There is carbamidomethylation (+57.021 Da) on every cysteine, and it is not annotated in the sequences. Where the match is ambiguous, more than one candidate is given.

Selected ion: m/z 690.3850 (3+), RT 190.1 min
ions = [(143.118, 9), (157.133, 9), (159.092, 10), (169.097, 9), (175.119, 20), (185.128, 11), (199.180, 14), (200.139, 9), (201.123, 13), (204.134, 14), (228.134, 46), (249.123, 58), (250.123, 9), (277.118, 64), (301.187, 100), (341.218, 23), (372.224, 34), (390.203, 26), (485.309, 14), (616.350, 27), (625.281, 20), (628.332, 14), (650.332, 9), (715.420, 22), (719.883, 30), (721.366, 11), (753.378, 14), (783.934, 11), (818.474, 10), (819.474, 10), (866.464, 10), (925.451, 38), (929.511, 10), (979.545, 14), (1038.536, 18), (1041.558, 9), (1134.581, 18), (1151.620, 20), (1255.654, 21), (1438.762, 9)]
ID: unknown

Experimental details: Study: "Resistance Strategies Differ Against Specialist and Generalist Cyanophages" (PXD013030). Experimental condition: organism: Synechococcus; treatment: cyanophage infection. Digest: trypsin. Measured on Q Exactive (HCD).